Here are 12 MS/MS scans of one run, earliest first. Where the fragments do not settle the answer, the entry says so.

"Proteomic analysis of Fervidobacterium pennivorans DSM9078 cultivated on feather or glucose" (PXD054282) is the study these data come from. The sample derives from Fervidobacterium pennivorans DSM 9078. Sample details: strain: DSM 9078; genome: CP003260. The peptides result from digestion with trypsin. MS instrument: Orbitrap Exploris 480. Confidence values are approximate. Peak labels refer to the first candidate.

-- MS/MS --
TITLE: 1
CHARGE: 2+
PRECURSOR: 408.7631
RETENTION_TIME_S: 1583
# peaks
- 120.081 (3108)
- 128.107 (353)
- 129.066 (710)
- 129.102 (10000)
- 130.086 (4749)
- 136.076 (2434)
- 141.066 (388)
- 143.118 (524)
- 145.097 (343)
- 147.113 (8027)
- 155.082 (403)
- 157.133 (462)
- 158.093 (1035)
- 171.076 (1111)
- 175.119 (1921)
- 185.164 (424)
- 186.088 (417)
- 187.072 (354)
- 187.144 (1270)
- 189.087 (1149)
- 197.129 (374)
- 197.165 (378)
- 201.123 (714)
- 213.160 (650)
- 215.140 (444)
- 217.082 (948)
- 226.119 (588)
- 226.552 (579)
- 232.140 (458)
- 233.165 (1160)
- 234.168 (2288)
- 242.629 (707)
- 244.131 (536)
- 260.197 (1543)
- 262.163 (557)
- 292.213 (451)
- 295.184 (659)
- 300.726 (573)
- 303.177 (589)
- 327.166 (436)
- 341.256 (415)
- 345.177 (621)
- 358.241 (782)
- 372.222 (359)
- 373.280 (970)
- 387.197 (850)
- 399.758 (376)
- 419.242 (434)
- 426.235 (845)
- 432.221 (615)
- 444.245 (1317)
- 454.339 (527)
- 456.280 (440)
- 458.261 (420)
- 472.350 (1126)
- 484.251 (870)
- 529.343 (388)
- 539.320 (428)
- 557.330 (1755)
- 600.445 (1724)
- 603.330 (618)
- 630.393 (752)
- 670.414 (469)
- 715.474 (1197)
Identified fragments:
147.113 → y1
260.197 → y2
373.280 → y3
472.350 → y4
600.445 → y5
300.726 → y5++
715.474 → y6
358.241 → y6++
217.082 → b2
345.177 → b3
444.245 → b4
557.330 → b5
670.414 → b6
129.102 → y1-H2O
130.086 → y1-NH3
454.339 → y4-H2O
292.213 → y5-NH3++
327.166 → b3-H2O
426.235 → b4-H2O
539.320 → b5-H2O
189.087 → a2
399.758 → p-H2O++
185.164 → int(VL-CO)
213.160 → int(VL)
244.131 → int(DK)
341.256 → int(KVL)
456.280 → int(DKVL)
Candidate peptides:
1) TDKVLIK (99%)

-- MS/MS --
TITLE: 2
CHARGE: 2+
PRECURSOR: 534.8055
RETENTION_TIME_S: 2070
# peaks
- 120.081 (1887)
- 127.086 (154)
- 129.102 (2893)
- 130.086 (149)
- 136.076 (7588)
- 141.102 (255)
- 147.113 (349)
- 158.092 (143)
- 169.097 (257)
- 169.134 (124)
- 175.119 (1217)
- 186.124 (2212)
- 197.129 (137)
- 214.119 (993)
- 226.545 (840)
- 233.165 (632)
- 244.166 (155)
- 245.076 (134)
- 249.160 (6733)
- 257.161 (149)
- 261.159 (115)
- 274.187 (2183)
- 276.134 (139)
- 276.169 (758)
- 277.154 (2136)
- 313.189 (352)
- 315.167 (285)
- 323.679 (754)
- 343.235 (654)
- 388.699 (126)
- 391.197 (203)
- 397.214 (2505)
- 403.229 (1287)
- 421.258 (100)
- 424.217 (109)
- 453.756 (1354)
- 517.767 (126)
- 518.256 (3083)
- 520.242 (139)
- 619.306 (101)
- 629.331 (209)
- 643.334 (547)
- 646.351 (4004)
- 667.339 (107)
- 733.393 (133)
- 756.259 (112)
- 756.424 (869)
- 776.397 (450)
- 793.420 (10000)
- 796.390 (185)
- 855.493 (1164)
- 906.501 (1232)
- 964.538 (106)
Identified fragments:
147.113 → y1
343.235 → y3
643.334 → y6
756.424 → y7
855.493 → y8
214.119 → b2
313.189 → b3
129.102 → y1-H2O
130.086 → y1-NH3
186.124 → a2
Candidate peptides:
1) NVVLGNEPVK (75%)
2) anything else (25%)

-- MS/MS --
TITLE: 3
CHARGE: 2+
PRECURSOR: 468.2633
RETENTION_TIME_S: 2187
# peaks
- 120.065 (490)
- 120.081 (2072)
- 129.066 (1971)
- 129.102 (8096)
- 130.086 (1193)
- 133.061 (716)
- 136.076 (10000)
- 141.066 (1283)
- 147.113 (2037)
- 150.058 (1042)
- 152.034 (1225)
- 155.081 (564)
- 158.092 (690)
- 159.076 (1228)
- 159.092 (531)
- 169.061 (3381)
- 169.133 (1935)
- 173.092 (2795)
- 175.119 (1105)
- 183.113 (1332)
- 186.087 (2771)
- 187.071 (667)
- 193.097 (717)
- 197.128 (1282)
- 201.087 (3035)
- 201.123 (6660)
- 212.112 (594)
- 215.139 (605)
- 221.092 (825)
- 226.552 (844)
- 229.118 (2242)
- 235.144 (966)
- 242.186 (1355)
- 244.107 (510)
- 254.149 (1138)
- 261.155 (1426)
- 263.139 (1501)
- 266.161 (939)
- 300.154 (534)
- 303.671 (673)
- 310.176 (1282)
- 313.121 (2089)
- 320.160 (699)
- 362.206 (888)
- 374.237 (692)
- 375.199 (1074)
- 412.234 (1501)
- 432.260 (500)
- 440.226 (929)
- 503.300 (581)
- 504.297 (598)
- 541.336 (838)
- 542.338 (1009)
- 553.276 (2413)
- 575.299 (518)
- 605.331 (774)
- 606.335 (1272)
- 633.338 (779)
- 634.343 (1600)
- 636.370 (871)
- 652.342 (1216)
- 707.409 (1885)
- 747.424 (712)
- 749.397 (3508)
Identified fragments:
133.061 → y1
261.155 → y2
374.237 → y3
636.370 → y5
201.087 → b2
300.154 → b3
310.176 → y5-NH3++
173.092 → a2
362.206 → int(VYV)
136.076 → Y immonium
Candidate peptides:
1) AEVYVLKN (40%)
2) anything else (60%)

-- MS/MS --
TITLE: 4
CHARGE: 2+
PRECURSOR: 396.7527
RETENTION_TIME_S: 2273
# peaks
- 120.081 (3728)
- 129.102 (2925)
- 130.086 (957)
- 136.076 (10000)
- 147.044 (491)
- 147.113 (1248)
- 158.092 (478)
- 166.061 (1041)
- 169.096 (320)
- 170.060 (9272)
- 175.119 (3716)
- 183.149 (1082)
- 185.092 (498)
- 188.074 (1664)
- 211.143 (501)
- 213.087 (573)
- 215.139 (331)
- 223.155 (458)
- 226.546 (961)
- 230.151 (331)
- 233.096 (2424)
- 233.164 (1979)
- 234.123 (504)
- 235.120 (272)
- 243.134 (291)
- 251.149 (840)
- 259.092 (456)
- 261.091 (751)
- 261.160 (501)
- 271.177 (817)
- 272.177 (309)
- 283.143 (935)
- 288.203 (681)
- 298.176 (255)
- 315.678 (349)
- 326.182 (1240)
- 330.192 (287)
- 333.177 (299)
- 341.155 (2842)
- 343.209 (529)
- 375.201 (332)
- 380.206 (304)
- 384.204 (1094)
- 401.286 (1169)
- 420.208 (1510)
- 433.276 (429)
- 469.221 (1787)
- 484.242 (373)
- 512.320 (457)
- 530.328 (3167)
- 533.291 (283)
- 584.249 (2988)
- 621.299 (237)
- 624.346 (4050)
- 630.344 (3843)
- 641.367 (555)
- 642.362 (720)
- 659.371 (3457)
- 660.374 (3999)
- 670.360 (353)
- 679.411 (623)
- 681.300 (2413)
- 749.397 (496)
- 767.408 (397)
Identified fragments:
147.113 → y1
433.276 → y4
679.411 → y6
261.160 → b2
129.102 → y1-H2O
130.086 → y1-NH3
233.164 → a2
120.081 → F immonium
Candidate peptides:
1) LFVGTKK (50%)
2) anything else (50%)

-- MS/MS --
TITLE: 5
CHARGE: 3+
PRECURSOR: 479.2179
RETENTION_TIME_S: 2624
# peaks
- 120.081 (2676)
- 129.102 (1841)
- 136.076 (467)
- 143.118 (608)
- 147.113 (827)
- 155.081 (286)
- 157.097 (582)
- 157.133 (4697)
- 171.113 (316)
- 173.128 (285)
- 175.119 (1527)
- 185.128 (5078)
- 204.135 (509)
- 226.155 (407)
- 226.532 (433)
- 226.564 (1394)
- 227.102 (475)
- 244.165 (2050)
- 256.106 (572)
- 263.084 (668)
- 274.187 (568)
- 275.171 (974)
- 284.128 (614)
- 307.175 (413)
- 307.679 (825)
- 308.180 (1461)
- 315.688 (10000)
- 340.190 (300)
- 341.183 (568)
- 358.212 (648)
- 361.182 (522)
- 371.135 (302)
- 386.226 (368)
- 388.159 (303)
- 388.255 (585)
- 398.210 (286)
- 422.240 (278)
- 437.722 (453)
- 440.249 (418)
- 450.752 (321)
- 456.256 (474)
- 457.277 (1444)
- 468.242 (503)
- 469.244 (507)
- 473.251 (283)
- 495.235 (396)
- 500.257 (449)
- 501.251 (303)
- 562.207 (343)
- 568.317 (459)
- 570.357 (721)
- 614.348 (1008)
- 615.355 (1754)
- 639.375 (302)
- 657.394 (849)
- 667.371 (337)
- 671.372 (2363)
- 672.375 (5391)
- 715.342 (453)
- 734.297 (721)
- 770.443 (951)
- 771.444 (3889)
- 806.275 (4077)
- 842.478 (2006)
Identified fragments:
175.119 → y1
361.182 → y3
315.688 → y5++
437.722 → y7++
495.235 → y8++
562.207 → b4
806.275 → b6
500.257 → y4-NH3
307.175 → y5-NH3++
263.084 → a2
456.256 → int(DLRA)
120.081 → F immonium
Candidate peptides:
1) C[Pyro-carbamidomethyl]FRDEDLRADR (40%)
2) anything else (60%)

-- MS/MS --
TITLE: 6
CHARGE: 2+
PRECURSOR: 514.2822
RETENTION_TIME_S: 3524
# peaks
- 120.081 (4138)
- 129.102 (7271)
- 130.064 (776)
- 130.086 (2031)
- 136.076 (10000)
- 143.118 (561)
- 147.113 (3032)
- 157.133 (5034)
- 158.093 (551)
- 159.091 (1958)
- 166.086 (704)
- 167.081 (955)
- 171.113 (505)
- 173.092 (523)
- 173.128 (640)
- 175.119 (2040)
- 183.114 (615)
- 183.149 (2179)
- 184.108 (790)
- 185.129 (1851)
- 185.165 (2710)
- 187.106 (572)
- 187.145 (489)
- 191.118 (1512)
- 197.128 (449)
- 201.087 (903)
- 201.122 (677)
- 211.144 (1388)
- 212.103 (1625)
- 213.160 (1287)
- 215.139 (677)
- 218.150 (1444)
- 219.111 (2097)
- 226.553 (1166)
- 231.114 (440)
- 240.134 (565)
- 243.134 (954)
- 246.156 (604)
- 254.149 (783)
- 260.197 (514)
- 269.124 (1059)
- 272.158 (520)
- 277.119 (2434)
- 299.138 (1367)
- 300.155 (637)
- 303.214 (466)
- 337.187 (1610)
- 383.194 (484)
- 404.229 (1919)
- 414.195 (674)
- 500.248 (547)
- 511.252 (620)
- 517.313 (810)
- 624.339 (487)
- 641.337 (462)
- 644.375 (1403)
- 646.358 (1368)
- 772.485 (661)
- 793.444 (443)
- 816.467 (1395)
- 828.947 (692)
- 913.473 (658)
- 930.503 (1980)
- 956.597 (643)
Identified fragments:
147.113 → y1
218.150 → y2
404.229 → y3
517.313 → y4
646.358 → y5
816.467 → y7
930.503 → y8
212.103 → b2
269.124 → b3
511.252 → b5
624.339 → b6
129.102 → y1-H2O
130.086 → y1-NH3
201.122 → y2-NH3
913.473 → y8-NH3
184.108 → a2
300.155 → int(GIE)
414.195 → int(NGIE)
500.248 → int(EIWA)
159.091 → W immonium
Candidate peptides:
1) PNGIEIWAK (99%)

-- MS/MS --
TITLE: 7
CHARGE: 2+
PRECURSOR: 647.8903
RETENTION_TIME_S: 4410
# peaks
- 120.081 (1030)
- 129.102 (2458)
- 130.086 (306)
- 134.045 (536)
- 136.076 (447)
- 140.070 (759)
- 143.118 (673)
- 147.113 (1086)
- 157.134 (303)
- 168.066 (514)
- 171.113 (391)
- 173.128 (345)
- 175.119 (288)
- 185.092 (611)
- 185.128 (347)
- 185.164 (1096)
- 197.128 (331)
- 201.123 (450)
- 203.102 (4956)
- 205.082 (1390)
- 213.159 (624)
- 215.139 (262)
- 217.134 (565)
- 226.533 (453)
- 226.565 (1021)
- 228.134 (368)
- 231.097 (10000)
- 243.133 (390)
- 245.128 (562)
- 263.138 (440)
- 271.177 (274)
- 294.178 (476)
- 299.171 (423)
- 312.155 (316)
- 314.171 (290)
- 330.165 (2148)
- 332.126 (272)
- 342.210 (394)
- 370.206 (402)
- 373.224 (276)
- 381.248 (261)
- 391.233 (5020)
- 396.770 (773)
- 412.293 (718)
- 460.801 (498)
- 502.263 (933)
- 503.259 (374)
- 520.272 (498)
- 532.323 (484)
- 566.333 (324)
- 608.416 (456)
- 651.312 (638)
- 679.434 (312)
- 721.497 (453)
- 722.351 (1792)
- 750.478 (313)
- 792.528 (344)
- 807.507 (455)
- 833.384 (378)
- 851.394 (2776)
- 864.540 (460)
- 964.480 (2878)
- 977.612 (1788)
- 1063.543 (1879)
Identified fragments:
134.045 → y1
205.082 → y2
171.113 → b2
412.293 → b4
608.416 → b6
721.497 → b7
792.528 → b8
396.770 → b8++
460.801 → b10++
977.612 → b11
143.118 → a2
Candidate peptides:
1) AVKIPVIAAGGIAD (90%)

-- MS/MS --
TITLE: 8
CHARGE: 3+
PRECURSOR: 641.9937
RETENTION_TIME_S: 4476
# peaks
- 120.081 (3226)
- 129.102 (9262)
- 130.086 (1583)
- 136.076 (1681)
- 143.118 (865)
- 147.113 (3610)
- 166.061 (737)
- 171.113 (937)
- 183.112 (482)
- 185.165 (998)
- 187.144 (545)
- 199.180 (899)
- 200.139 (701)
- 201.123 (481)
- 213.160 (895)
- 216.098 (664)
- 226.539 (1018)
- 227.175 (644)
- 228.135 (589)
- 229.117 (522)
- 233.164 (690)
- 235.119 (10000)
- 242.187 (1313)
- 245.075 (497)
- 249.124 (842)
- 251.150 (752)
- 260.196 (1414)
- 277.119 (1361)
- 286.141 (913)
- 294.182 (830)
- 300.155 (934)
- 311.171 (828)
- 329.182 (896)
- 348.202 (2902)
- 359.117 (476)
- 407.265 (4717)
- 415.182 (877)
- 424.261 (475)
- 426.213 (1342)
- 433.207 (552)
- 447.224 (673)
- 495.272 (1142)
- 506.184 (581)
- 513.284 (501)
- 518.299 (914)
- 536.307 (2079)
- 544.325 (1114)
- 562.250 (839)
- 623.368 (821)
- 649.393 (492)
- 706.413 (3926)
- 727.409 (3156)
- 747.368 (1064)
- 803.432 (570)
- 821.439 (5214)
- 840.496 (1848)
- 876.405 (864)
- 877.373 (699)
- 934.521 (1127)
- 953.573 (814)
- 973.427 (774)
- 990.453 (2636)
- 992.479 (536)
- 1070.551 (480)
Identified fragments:
147.113 → y1
260.196 → y2
407.265 → y3
536.307 → y4
649.393 → y5
706.413 → y6
821.439 → y7
934.521 → y8
242.187 → b2
518.299 → b4
747.368 → b6
876.405 → b7
990.453 → b8
129.102 → y1-H2O
130.086 → y1-NH3
803.432 → y7-H2O
973.427 → b8-NH3
286.141 → int(LDG)
300.155 → int(GIE)
359.117 → int(END)
415.182 → int(DGIE)
447.224 → int(GIEF)
506.184 → int(FEND)
120.081 → F immonium
Candidate peptides:
1) IKFENDENLDGIEFIK (99%)

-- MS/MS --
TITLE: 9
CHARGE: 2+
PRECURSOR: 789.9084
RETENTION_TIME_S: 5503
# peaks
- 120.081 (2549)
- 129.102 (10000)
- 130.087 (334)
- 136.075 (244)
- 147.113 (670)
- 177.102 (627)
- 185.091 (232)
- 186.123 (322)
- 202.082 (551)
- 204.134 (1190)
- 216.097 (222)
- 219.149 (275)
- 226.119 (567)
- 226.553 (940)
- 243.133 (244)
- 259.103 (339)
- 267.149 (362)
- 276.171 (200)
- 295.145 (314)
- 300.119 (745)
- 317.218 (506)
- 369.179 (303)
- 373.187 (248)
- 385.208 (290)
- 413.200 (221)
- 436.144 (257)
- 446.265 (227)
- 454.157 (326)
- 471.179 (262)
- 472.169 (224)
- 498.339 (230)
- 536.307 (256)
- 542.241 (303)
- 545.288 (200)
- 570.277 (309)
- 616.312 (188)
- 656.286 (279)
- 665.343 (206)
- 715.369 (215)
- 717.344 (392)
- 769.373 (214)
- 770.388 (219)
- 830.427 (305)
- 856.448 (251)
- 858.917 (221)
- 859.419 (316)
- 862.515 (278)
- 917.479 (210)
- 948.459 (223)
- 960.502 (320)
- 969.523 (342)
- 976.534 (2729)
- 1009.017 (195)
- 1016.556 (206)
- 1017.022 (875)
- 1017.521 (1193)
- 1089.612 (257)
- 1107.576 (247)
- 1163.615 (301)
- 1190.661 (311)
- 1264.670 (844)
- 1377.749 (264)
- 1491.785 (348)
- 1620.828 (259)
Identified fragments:
147.113 → y1
536.307 → y4
665.343 → y5
976.534 → y8
1089.612 → y9
1190.661 → y10
202.082 → b2
259.103 → b3
129.102 → y1-H2O
130.087 → y1-NH3
471.179 → b5-H2O
472.169 → b5-NH3
570.277 → int(PTLEE)
717.344 → int(PTLEEF)
120.081 → F immonium
Candidate peptides:
1) SNGETIPTLEEFLK as its M+1 isotope (99%)

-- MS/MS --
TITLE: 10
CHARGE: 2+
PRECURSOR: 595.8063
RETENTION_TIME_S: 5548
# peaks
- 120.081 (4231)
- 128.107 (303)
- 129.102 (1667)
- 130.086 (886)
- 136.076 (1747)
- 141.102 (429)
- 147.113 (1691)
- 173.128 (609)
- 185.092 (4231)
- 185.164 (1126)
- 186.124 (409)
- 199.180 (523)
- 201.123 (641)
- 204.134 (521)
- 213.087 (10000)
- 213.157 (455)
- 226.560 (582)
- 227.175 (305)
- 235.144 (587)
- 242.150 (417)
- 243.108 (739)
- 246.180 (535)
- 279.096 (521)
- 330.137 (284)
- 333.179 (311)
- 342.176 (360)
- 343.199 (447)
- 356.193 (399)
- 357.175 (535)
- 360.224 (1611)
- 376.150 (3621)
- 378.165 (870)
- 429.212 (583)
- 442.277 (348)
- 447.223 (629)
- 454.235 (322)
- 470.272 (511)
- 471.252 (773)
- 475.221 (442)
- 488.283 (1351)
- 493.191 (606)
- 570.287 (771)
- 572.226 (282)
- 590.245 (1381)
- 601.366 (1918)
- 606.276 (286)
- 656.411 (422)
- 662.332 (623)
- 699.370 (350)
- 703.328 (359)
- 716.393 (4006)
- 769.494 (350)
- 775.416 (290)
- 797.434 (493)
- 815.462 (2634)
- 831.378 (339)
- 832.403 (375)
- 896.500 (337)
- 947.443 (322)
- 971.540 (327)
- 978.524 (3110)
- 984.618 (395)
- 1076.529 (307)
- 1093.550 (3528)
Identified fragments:
147.113 → y1
246.180 → y2
360.224 → y3
488.283 → y4
601.366 → y5
716.393 → y6
815.462 → y7
978.524 → y8
1093.550 → y9
213.087 → b2
376.150 → b3
475.221 → b4
590.245 → b5
703.328 → b6
129.102 → y1-H2O
130.086 → y1-NH3
343.199 → y3-NH3
470.272 → y4-H2O
471.252 → y4-NH3
699.370 → y6-NH3
1076.529 → y9-NH3
185.092 → a2
447.223 → a4
242.150 → int(IQ)
243.108 → int(QN)
279.096 → int(DY)
342.176 → int(QNV)
356.193 → int(IQN)
357.175 → int(DIQ)
378.165 → int(DYV)
493.191 → int(DYVD)
136.076 → Y immonium
Candidate peptides:
1) PDYVDIQNVK (99%)

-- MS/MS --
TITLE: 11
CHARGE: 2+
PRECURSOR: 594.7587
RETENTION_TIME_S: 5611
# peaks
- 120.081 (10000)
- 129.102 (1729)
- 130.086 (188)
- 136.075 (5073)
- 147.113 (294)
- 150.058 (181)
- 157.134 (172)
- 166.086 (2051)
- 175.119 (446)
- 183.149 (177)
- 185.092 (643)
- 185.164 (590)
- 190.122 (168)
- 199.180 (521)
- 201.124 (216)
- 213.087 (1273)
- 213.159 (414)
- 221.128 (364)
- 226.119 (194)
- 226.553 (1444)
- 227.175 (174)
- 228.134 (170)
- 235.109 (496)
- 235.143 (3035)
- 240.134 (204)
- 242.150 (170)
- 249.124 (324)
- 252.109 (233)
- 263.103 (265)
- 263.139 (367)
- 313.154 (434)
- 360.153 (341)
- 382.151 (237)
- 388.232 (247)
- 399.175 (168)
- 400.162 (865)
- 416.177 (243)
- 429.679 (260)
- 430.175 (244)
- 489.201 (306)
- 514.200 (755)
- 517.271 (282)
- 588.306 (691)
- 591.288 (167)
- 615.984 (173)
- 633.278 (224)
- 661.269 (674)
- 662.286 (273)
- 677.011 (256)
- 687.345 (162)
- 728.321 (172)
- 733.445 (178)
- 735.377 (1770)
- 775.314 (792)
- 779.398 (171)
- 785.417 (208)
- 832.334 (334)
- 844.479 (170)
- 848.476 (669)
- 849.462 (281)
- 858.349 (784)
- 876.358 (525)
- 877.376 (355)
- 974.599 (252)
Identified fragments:
166.086 → y1
313.154 → y2
263.103 → b2
400.162 → b3
514.200 → b4
661.269 → b5
775.314 → b6
876.358 → b7
382.151 → b3-H2O
858.349 → b7-H2O
429.679 → b7-H2O++
430.175 → b7-NH3++
235.109 → a2
633.278 → a5
221.128 → int(TF-CO)
249.124 → int(TF)
252.109 → int(HN)
399.175 → int(FHN)
120.081 → F immonium
Candidate peptides:
1) DFHNFNTFF (99%)

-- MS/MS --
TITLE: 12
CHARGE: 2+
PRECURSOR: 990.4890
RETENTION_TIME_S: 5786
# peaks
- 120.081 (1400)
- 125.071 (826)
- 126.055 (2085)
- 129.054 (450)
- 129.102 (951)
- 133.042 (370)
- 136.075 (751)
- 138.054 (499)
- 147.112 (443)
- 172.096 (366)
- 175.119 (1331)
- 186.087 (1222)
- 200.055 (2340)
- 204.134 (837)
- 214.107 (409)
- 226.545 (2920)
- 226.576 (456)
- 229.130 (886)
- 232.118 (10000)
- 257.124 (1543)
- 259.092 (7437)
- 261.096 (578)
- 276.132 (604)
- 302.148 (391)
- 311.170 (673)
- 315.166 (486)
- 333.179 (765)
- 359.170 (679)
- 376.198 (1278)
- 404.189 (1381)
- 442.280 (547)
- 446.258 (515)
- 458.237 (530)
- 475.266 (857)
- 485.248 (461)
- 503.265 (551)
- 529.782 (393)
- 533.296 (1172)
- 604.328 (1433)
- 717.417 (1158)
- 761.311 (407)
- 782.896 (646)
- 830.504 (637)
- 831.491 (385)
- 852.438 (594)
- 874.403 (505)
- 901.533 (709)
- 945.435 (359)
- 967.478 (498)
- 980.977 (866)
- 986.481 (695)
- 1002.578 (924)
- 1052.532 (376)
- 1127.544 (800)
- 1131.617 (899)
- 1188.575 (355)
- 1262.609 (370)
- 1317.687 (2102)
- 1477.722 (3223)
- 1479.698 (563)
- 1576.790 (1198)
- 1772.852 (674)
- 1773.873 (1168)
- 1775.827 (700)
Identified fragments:
147.112 → y1
204.134 → y2
333.179 → y3
446.258 → y4
533.296 → y5
604.328 → y6
717.417 → y7
830.504 → y8
901.533 → y9
1002.578 → y10
1131.617 → y11
1317.687 → y13
1477.722 → y14
1576.790 → y15
186.087 → b3
257.124 → b4
404.189 → b5
503.265 → b6
129.102 → y1-H2O
315.166 → y3-H2O
485.248 → b6-H2O
229.130 → a4
376.198 → a5
475.266 → a6
276.132 → int(GAF)
120.081 → F immonium
133.042 → C(cam) immonium
Candidate peptides:
1) GAGAFVC[Carbamidomethyl]GEETALLASIEGK (99%)